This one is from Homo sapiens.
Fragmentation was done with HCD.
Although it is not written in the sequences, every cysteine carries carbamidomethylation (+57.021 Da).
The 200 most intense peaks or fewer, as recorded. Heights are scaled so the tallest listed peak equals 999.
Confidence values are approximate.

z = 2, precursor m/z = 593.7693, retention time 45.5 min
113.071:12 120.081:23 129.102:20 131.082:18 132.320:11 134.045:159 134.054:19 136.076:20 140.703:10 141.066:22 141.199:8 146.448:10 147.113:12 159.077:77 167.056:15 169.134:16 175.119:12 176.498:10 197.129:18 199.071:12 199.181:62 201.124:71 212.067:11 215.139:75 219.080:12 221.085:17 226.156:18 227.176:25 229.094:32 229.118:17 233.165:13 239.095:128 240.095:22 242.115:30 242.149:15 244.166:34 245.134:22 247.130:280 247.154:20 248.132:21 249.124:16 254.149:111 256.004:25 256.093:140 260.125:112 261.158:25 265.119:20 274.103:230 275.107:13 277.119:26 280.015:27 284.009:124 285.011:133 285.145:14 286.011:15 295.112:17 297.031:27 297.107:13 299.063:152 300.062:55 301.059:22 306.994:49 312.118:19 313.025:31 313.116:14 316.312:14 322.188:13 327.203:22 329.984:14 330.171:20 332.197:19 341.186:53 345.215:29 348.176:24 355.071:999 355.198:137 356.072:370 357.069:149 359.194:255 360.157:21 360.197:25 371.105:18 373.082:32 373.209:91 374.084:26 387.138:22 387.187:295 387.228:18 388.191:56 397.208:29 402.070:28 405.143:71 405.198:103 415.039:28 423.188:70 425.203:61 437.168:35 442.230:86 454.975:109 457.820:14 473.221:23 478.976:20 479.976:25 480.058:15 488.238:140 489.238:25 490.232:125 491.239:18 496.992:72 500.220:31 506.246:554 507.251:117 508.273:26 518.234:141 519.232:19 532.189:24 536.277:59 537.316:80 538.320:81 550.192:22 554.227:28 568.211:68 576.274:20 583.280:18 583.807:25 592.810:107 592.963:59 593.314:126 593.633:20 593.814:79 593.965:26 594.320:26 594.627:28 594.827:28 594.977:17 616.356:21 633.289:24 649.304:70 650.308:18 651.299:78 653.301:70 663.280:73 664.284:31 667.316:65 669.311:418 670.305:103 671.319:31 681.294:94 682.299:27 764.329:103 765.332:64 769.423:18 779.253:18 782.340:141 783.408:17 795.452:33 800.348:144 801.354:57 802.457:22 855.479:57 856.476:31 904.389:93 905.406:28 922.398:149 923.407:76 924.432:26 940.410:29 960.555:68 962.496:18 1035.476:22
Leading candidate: GTDIMYTGTLD (prob. 0.99)
Calculated monoisotopic mass: 1185.5224 Da
Error: +1.4 ppm
Matched intensity: 45%
Bond coverage: 9 of 10
Organism: Homo sapiens
Observed mass: 1185.524 Da
Explained peaks: 131.08 [a2]; 134.05 [y1]; 136.08 [immonium Y]; 141.07 [b2-H2O]; 159.08 [b2]; 229.12 [y2-H2O]; 242.12 [internal TGT-H2O]; 247.13 [y2]; 248.13 [y2 13C]; 256.09 [b3-H2O]; 260.13 [internal TGT]; 274.10 [b3]; 275.11 [b3 13C]; 330.17 [y3-H2O]; 348.18 [y3]; 359.19 [a4]; 360.16 [internal DIM]; 360.20 [a4 13C]; 373.21 [internal TGTL]; 387.19 [b4]; 388.19 [b4 13C]; 405.20 [y4]; 423.19 [internal YTGT]; 488.24 [y5-H2O]; 489.24 [y5-H2O 13C]; 490.23 [a5]; 491.24 [a5 13C]; 500.22 [b5-H2O]; 506.25 [y5]; 507.25 [y5 13C]; 518.23 [b5]; 651.30 [y6-H2O]; 653.30 [a6]; 663.28 [b6-H2O]; 664.28 [b6-H2O 13C]; 669.31 [y6]; 681.29 [b6]; 682.30 [b6 13C]; 764.33 [b7-H2O]; 765.33 [b7-H2O 13C]; 782.34 [b7]; 800.35 [y7]; 801.35 [y7 13C]; 922.40 [b9-H2O]; 923.41 [b9-H2O 13C]; 940.41 [b9]; 1035.48 [b10-H2O]